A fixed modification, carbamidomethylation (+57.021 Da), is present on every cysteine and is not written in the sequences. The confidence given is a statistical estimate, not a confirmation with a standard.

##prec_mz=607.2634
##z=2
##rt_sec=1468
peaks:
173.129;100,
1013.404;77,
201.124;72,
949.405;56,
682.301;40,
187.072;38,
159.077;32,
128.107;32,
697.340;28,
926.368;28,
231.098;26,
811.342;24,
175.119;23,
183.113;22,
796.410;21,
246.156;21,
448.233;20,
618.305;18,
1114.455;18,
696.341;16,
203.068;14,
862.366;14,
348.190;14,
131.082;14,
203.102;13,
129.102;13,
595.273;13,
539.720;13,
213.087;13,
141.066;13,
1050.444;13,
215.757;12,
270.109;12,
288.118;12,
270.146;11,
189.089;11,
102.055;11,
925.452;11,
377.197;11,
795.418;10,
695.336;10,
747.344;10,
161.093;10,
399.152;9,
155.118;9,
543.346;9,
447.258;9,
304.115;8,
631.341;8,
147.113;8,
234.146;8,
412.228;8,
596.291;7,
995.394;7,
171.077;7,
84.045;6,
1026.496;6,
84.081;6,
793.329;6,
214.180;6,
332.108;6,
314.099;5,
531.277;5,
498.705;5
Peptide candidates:
- VTSDESM[+15.9949]AMAR (98%)
Precursor error: +0.6 ppm; Share of listed intensity explained: 59%; Backbone bonds with an ion: 10 of 10; Protein match: Cysteine synthase (CYS, D7G5F6); Observed mass: 1212.512 Da
Peak annotations: [(84.045, "imm E-H2O"), (102.055, "imm E"), (161.093, "TS-CO internal"), (171.077, "TS-H2O internal"), (173.129, "a2"), (175.119, "y1"), (183.113, "b2-H2O"), (189.089, "TS internal"), (201.124, "b2"), (203.068, "SD internal"), (246.156, "y2"), (270.146, "b3-H2O"), (304.115, "TSD internal"), (314.099, "SDE-H2O internal"), (332.108, "SDE internal"), (377.197, "y3"), (448.233, "y4"), (595.273, "y5"), (618.305, "y6-CH4SO"), (682.301, "y6"), (747.344, "y7-CH4SO"), (793.329, "y7-H2O"), (811.342, "y7"), (862.366, "y8-CH4SO"), (926.368, "y8"), (949.405, "y9-CH4SO"), (995.394, "y9-H2O"), (1013.404, "y9"), (1114.455, "y10")]
Likely interfering peptide: GETEVTM[+15.9949]VNSK/2 at m/z 605.78, with y1 147.113, b2 187.072, y2 234.146, b3 288.118, y3 348.190, y4 447.258, y6 695.336

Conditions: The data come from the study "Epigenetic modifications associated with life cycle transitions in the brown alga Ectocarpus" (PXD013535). In terms of species, the sample is from Ectocarpus siliculosus. Experimental condition: strain: Ec32; material: histones from isolated nuclei; extract: acid-extracted histones, SDS-PAGE gel band, protease digest. The peptides result from digestion with trypsin. Instrument and fragmentation method: Q Exactive HF-X, HCD.